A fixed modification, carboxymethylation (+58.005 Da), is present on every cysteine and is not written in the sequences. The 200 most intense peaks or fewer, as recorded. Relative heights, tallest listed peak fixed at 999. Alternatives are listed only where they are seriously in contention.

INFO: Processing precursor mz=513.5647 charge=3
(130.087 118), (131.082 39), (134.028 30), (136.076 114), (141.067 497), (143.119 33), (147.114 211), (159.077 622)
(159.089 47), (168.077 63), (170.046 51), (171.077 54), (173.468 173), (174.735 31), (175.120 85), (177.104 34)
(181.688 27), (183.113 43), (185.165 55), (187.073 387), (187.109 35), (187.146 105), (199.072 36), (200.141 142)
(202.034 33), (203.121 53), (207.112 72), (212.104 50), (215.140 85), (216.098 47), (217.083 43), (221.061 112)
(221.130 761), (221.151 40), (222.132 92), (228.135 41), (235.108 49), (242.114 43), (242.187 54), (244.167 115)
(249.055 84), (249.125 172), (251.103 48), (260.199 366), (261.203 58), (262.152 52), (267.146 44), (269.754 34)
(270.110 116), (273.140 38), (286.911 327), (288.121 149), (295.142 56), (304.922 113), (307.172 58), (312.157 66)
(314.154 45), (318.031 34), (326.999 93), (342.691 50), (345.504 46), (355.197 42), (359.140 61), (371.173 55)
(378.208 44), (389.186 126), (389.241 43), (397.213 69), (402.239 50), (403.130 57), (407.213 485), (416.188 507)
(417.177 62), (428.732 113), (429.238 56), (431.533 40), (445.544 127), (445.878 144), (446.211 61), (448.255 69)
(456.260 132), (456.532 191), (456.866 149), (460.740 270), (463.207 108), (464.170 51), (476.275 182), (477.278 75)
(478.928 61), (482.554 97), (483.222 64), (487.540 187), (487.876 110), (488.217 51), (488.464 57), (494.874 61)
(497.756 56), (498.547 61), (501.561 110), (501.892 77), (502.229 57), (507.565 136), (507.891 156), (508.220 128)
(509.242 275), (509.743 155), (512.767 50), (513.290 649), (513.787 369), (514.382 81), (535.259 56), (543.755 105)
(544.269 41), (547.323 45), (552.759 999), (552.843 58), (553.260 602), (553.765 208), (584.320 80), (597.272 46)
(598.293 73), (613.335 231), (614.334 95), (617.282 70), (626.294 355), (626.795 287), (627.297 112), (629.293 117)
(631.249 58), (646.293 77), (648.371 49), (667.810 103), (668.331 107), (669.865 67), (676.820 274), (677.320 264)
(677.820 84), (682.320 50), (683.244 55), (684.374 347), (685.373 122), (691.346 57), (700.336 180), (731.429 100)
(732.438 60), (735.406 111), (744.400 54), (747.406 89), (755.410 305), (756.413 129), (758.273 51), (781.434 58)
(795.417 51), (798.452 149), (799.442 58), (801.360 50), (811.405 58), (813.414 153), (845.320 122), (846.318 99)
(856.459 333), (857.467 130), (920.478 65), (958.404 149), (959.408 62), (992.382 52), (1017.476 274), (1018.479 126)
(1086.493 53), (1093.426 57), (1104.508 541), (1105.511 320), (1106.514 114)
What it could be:
1. GETFSCTAAHSELK (prob. 99%)
PTMs: only the fixed ones; Chemical formula: C64H99N17O25S; Bond coverage: 12 of 13; Measured neutral mass: 1537.672 Da; Order taken from the database: G1-E2
Annotation: y1-NH3 (130.087), y1 (147.114), a2 (159.077), b2 (187.073), int(SE-H2O) (199.072), int(FS-CO) (207.112), int(SE) (217.083), int(SC-CO) (221.061), int(TF-CO) (221.130), int(TF-CO) iso1 (222.132), int(FS) (235.108), y2-H2O (242.187), int(SC) (249.055), int(TF) (249.125), y2 (260.199), y2 iso1 (261.203), b3-H2O (270.110), b3 (288.121), y5++ (307.172), y6++ (342.691), y7++ (378.208), y3 (389.241), b4-H2O (417.177), y8++ (428.732), y4 (476.275), y4 iso1 (477.278), p-H2O+++ (507.565), p-NH3+++ (507.891), p-NH3+++ iso1 (508.220), y9++ (509.242), y9++ iso1 (509.743), y10-H2O++ (543.755), y10++ (552.759), y10++ iso1 (553.260), y10++ iso2 (553.765), y5 (613.335), y5 iso1 (614.334), y11-H2O++ (617.282), y11++ (626.294), y11++ iso1 (626.795), y11++ iso2 (627.297), b12-H2O++ (631.249), y12-H2O++ (667.810), y12++ (676.820), y12++ iso1 (677.320), y12++ iso2 (677.820), b6 (683.244), y6 (684.374), y6 iso1 (685.373), y7 (755.410), y7 iso1 (756.413), y8 (856.459), y8 iso1 (857.467), y9 (1017.476), y9 iso1 (1018.479), y10-H2O (1086.493), y10 (1104.508), y10 iso1 (1105.511), y10 iso2 (1106.514)
Probable co-eluting peptide: SGFSTVSVSR/2 at m/z 513.76, with y1 (175.120), y2 (262.152), y4 (448.255), y5 (547.323), y6 (648.371), y7 (735.406)

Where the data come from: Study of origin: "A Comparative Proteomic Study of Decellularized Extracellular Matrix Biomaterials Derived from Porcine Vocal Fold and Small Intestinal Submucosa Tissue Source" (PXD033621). Species of origin: Sus scrofa. Sample conditions: material: vocal fold; treatment: decellularized. The protease here was trypsin. Tandem mass spectra were obtained on Orbitrap Fusion.